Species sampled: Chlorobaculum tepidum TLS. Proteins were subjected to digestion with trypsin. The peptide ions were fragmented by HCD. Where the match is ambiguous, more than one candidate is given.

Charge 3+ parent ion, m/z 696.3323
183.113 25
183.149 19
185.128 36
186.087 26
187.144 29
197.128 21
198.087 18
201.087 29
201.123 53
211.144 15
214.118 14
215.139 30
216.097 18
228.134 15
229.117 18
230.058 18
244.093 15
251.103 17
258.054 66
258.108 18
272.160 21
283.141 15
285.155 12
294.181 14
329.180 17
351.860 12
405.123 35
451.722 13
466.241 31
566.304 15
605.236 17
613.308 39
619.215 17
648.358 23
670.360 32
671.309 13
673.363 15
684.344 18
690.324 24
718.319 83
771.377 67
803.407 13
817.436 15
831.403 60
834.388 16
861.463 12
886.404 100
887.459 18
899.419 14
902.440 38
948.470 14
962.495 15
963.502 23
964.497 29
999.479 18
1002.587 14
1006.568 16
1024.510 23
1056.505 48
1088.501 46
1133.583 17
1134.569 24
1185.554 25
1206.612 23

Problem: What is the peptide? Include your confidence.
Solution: M(ox)DRDAILAEGIDSAFYQR, probability 0.99

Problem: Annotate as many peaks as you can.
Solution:
b3-H2O²⁺: 201.087
int AEG: 258.108
b8²⁺: 451.722
y3: 466.241
b5: 605.236
y4: 613.308
y5: 684.344
precursor-H2O³⁺: 690.324
b6: 718.319
y6: 771.377
a7: 803.407
b7: 831.403
y7: 886.404
b8: 902.440
y8: 999.479
b10-CH4SO: 1024.510
y9: 1056.505
b10: 1088.501
y10: 1185.554

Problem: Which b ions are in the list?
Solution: b5, b6, b7, b8 and b10.